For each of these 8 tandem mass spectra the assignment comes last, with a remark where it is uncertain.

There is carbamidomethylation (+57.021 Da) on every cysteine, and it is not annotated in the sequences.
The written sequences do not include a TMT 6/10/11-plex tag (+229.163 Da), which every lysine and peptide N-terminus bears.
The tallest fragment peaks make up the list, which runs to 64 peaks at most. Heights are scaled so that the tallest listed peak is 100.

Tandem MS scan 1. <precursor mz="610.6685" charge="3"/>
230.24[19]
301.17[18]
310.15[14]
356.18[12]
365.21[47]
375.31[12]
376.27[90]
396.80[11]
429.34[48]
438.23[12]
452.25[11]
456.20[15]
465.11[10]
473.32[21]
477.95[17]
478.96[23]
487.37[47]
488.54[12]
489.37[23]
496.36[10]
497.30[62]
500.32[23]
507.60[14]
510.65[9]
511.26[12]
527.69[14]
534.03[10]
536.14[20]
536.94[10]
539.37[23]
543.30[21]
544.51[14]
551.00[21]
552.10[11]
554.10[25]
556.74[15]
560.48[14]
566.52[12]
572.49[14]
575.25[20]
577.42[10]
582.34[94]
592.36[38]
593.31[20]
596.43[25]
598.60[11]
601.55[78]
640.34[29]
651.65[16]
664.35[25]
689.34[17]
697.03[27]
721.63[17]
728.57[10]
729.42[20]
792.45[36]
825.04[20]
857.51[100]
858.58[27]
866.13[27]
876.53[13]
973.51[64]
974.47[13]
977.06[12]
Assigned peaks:
y2 +QY 310.15
y3 +Q 438.23
y7 876.53
y8 +P 973.51
b2 +II 456.20
b3 +S 543.30
b4 +W 729.42
b5 +Q 857.51
b5^2+ 429.34
b6^2+ +P 477.95
b9^2+ +PEV 640.34
b10^2+ +I 697.03
b12^2+ +QQ 825.04
b5 13C 858.58
y8 13C 974.47
Best match: IISWQPPEVIQQY
Est. probability: 0.99
Other possibilities: none in contention
From protein: SEC14-like protein 2 (Sec14l2, Q99MS0)

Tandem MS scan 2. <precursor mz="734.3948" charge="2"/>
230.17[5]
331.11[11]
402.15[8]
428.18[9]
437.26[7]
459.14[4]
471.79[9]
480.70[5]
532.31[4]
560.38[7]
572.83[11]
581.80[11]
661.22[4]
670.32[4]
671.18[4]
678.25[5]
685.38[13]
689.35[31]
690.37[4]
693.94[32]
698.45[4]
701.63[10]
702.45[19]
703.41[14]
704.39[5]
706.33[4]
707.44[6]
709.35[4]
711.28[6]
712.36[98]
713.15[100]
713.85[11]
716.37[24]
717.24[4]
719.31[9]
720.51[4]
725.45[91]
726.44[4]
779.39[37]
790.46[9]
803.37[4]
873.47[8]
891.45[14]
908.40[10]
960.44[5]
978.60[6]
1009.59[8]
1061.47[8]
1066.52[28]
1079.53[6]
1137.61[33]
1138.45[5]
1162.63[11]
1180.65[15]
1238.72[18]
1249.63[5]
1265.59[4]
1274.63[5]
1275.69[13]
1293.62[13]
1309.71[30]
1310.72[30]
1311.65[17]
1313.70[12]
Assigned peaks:
y6 678.25
y7 +T 779.39
y8 +E 908.40
y9 +T 1009.59
y10 +G 1066.52
y11 +A 1137.61
b1 +T 331.11
b2 +A 402.15
b3 +G 459.14
b5 +TE 689.35
b6 +T 790.46
b7 +T 891.45
b8 +S 978.60
b9 +T 1079.53
b10 +T 1180.65
b11 +L 1293.62
b7-H2O 873.47
b8-H2O 960.44
b9-H2O 1061.47
b10-H2O 1162.63
b11-H2O 1275.69
a4 532.31
a11 1265.59
prec-H2O^2+ 725.45
b5 13C 690.37
y11 13C 1138.45
Best match: TAGTETTSTTLR
Est. probability: 0.99
Other possibilities: none in contention

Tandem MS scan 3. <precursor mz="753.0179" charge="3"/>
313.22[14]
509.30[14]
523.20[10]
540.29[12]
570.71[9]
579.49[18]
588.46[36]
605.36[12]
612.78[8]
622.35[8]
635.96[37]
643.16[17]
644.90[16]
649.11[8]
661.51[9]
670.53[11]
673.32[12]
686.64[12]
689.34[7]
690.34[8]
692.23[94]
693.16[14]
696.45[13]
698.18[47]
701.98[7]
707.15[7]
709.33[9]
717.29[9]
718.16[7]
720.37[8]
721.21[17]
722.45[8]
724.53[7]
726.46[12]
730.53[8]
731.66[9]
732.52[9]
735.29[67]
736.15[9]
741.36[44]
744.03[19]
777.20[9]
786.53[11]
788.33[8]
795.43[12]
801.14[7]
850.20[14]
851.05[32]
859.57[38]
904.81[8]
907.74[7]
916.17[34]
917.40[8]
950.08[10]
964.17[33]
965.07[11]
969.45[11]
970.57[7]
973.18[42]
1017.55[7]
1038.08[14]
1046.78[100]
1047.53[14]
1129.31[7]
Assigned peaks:
y2 +FF 313.22
y4 +LN 540.29
y8 969.45
b4 673.32
b5 +D 788.33
b7 +ND 1017.55
b9^2+ +GT 588.46
b10^2+ +L 644.90
b11^2+ +N 701.98
b14^2+ +DAE 859.57
b15^2+ +L 916.17
b16^2+ +N 973.18
b17^2+ +F 1046.78
y4-NH3 523.20
b9-H2O^2+ 579.49
b10-H2O^2+ 635.96
b16-H2O^2+ 964.17
y8 13C 970.57
Best match: ISDQDNDGTLNDAELNFF
Est. probability: 0.90
Other possibilities: none in contention
From protein: Mitochondrial Rho GTPase (Rhot1, A1L1L6)

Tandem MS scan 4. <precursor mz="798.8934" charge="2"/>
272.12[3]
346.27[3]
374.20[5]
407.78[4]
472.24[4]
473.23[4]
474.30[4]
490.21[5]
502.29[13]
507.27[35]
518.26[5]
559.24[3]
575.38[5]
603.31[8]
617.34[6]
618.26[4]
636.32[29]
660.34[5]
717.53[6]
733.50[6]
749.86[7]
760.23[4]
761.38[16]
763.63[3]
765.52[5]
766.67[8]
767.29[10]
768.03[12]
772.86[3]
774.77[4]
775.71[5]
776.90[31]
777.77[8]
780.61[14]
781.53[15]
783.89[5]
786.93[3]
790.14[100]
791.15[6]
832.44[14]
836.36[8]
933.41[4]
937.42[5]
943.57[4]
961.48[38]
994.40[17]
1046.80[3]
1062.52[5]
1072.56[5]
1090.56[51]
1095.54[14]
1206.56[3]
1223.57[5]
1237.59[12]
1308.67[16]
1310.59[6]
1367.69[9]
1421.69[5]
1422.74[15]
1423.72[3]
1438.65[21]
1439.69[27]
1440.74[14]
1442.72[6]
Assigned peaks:
y4 507.27
y5 +E 636.32
y7 +AE 836.36
y8 +T 937.42
y9 +G 994.40
y10 +T 1095.54
y11 +Q 1223.57
y12 +S 1310.59
b2 +GS 374.20
b3 +Q 502.29
b4 +T 603.31
b5 +G 660.34
b6 +T 761.38
b7 +A 832.44
b8 +E 961.48
b9 +E 1090.56
b10 +F 1237.59
b11 +A 1308.67
b12 +N 1422.74
y2-NH3 272.12
y4-NH3 490.21
y11-NH3 1206.56
b8-H2O 943.57
b9-H2O 1072.56
a2 346.27
a3 474.30
a4 575.38
a6 733.50
a9 1062.52
prec-H2O^2+ 790.14
b12 13C 1423.72
Best match: GSQTGTAEEFANR
Est. probability: 0.99
Other possibilities: none in contention
From protein: NADPH--cytochrome P450 reductase (Por, P00388)

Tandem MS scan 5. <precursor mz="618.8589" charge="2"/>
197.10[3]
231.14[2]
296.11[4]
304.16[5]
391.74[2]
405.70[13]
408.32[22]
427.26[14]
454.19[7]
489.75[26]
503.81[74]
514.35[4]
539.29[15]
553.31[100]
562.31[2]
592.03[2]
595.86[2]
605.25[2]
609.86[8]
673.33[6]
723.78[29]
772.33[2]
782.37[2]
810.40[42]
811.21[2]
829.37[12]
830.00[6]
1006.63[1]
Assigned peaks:
y2 +VL 231.14
y4 +PV 427.26
b4 673.33
b5 +H 810.40
b5^2+ 405.70
b6^2+ +P 454.19
b7 +V 1006.63
b7^2+ 503.81
b8^2+ +V 553.31
prec-H2O^2+ 609.86
b5 13C 811.21
Best match: VSQEHPVVL
Est. probability: 0.99
Other possibilities: none in contention
From protein: Carbamoyl-phosphate synthase [ammonia], mitochondrial (Cps1, P07756)

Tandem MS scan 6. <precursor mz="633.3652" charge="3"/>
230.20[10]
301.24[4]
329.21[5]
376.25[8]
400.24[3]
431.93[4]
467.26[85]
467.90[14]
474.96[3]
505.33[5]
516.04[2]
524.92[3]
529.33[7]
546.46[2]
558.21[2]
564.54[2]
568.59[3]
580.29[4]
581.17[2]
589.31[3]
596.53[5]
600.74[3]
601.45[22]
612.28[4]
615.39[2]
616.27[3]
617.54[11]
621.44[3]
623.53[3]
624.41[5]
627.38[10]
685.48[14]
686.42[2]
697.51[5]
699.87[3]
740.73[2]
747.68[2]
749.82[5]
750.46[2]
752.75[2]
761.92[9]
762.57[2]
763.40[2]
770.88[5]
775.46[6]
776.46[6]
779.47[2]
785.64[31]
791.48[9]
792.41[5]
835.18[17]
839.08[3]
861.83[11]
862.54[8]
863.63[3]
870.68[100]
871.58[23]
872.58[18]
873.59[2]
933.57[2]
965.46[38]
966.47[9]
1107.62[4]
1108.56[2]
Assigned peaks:
y1 +K 376.25
y2 +E 505.33
y3 +K 862.54
y4 +A 933.57
y4^2+ 467.26
y5^2+ +D 524.92
y6^2+ +S 568.59
y8^2+ +SF 685.48
y9^2+ +E 749.82
y10^2+ +A 785.64
b1 +V 329.21
b2 +A 400.24
b3 +E 529.33
b4 +S 616.27
b7 +FSD 965.46
b9^2+ +AK 697.51
b10^2+ +E 761.92
a1 301.24
prec-H2O^3+ 627.38
y3 13C 863.63
b7 13C 966.47
Best match: VAESFSDAKEK
Est. probability: 0.99
Other possibilities: none in contention
From protein: Phenylalanine-4-hydroxylase (Pah, P04176)

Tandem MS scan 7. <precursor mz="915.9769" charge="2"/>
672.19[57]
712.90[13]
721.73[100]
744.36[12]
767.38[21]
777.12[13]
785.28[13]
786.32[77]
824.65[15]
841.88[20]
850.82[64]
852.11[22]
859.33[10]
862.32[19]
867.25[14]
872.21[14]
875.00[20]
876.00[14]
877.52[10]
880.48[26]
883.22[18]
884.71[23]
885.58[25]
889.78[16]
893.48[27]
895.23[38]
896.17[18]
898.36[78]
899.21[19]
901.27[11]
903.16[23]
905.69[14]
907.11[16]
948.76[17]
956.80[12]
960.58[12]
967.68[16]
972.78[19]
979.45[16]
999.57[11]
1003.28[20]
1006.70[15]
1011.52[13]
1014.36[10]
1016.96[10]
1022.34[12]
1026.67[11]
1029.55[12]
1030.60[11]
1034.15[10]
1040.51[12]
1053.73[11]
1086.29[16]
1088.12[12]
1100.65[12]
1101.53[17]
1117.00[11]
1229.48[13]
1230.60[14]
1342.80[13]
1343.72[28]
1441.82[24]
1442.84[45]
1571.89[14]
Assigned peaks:
b6 744.36
b10 1100.65
b11 +E 1229.48
b12 +L 1342.80
b13 +V 1441.82
prec-H2O^2+ 907.11
Best match: VAGTGEGGLEELVEEL
Est. probability: 0.80
Other possibilities: none in contention

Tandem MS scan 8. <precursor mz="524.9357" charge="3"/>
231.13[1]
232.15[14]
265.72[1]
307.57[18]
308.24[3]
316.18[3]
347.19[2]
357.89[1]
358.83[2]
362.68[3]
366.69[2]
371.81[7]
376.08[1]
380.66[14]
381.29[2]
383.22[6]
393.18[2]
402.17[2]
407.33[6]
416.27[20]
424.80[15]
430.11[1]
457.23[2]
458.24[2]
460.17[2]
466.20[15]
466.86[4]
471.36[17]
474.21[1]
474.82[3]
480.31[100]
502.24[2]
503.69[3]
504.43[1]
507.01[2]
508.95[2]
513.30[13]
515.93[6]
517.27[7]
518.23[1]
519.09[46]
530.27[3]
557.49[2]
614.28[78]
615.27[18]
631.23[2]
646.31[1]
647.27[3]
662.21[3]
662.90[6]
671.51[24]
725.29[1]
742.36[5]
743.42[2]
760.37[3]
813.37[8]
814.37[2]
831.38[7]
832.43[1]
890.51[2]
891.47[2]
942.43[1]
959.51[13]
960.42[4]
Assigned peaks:
y2 +GR 232.15
y4 +LD 460.17
y5 +G 517.27
y6 +P 614.28
y6^2+ 307.57
y8 +AQ 813.37
b2 +YH 530.27
b3^2+ +T 316.18
b4 +E 760.37
b4^2+ 380.66
b5 +A 831.38
b5^2+ 416.27
b6 +Q 959.51
b6^2+ 480.31
b8^2+ +PG 557.49
b10^2+ +LD 671.51
y7-H2O^2+ 362.68
b6-H2O^2+ 471.36
a2 502.24
prec-H2O^3+ 519.09
y5 13C 518.23
y6 13C 615.27
y8 13C 814.37
b5 13C 832.43
b6 13C 960.42
Best match: YHTEAQPGLDGR
Est. probability: 0.99
Other possibilities: none in contention
From protein: Choline dehydrogenase, mitochondrial (Chdh, Q6UPE0)

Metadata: This one is from Rattus norvegicus. Experimental condition: strain: Han Wistar (RjHan:WI); time: 12 weeks on diet; diet: CDAA and CSAA animals mixed in one TMT plex. For digestion, trypsin was used. The instrument was Orbitrap Fusion Lumos, and the fragmentation method was CID. Fragment m/z values are accurate only to about 0.5.